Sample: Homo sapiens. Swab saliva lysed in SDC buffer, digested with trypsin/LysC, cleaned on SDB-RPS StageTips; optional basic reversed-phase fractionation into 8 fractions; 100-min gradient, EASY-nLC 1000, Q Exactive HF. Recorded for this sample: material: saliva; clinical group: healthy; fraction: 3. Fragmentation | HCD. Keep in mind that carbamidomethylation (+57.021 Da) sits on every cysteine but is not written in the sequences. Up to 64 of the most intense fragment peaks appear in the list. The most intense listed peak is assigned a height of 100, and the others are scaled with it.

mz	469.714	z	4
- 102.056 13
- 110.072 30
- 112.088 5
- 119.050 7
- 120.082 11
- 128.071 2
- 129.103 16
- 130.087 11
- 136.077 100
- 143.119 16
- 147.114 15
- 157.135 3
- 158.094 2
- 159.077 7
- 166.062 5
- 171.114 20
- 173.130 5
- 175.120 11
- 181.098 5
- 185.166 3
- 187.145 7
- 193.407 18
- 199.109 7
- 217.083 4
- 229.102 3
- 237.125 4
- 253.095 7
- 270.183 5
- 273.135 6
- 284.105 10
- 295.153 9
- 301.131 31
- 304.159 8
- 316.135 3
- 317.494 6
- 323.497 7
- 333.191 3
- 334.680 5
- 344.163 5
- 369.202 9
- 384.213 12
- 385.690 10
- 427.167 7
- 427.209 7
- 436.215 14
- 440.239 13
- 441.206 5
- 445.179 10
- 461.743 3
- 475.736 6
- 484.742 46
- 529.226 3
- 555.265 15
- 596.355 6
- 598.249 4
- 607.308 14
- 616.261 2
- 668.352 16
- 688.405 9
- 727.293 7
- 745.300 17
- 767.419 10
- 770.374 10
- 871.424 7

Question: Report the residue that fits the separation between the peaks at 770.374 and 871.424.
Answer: For a gap of 101.050, the match is threonine (T), with residue mass 101.048.

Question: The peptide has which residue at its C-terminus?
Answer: Arginine (R)

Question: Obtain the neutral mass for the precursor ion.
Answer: That works out to 1874.827 Da: (m/z − 1.00728) × 4.

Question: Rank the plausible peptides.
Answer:
  YHPMSEYPTYHTHGR - confident, 99%

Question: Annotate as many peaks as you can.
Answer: [(102.06, "E immonium"), (110.07, "H immonium"), (112.09, "R-NH3 immonium"), (136.08, "Y immonium"), (158.09, "y1-NH3"), (171.11, "int(PT-CO)"), (175.12, "y1"), (181.10, "int(PT-H2O)"), (199.11, "int(PT)"), (217.08, "int(SE)"), (229.10, "int(PM)"), (273.14, "a2"), (295.15, "y5-H2O++"), (301.13, "b2"), (304.16, "y5++"), (316.14, "int(PMS)"), (323.50, "y8+++"), (369.20, "y3"), (385.69, "y6++"), (427.21, "y7-H2O++"), (436.22, "y7++"), (445.18, "int(PMSE)"), (475.74, "y8-H2O++"), (484.74, "y8++"), (529.23, "b4"), (598.25, "b5-H2O"), (607.31, "y5"), (616.26, "b5"), (727.29, "b6-H2O"), (745.30, "b6"), (770.37, "y6"), (871.42, "y7")]